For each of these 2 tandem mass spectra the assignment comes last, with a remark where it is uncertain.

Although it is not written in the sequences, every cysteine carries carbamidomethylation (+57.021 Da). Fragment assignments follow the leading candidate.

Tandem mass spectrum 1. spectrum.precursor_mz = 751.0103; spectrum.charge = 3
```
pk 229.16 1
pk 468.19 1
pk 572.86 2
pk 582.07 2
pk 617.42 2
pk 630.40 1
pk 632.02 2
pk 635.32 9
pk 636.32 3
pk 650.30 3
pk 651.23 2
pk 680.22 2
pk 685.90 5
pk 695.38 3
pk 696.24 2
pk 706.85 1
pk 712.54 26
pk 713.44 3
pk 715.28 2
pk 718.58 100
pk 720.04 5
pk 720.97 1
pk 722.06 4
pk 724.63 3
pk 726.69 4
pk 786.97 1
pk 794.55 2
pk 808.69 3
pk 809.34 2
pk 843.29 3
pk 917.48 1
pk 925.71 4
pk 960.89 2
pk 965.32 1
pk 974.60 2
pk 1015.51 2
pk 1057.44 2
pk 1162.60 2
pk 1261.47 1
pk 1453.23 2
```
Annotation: 635.32 (y5) | 1015.51 (b9) | 1162.60 (b10) | 582.07 (b10²⁺) | 650.30 (y6-H3PO4) | 917.48 (b9-H3PO4) | 960.89 (b17-H3PO4²⁺) | 718.58 (precursor-H3PO4³⁺) | 636.32 (y5 iso1)
Proposed peptides:
#1 HS(+79.97)PSALQDVFVELLS(+79.97)PHSK - likely
#2 HSPS(+79.97)ALQDVFVELLS(+79.97)PHSK - unlikely
The doubt is over which residue is modified.
Protein's organism: Mus musculus

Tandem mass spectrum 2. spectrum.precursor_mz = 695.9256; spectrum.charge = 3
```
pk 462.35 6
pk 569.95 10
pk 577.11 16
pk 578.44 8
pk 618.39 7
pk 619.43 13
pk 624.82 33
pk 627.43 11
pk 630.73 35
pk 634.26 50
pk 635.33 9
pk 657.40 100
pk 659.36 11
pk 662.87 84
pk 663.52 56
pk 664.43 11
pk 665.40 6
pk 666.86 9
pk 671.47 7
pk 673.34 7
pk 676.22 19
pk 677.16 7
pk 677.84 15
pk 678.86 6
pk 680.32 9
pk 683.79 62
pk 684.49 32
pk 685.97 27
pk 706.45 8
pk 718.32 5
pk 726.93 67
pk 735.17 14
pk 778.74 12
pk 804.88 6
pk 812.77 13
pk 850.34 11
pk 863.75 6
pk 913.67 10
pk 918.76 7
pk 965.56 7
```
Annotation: 462.35 (y4) | 577.11 (y5) | 634.26 (y6) | 735.17 (y7) | 850.34 (y8) | 685.97 (y12²⁺) | 778.74 (y14²⁺) | 659.36 (b6) | 676.22 (b12²⁺) | 726.93 (b13²⁺) | 812.77 (b15²⁺) | 863.75 (b16²⁺) | 569.95 (b11-H3PO4²⁺) | 627.43 (b12-H3PO4²⁺) | 677.84 (b13-H3PO4²⁺) | 706.45 (b14-H3PO4²⁺) | 918.76 (b17-H2O²⁺) | 662.87 (precursor-H3PO4³⁺) | 635.33 (y6 iso1)
Proposed peptides:
#1 AKTTQEGS(+79.97)S(+79.97)ADDTGDTEGR - likely
#2 AKTT(+79.97)QEGS(+79.97)SADDTGDTEGR - unlikely
The doubt is over which residue is modified.

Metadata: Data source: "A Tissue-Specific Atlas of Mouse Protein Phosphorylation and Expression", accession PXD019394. Biological source: Mus musculus. Conditions of this sample: run type: fraction series; material: testis; extract: phosphopeptides, SCX-IMAC enrichment; fraction: 8. The protein sample was treated with trypsin for digestion. Instrument = LTQ Orbitrap; fragmentation = CID. Low-resolution MS/MS; allow 0.5 m/z on fragment masses.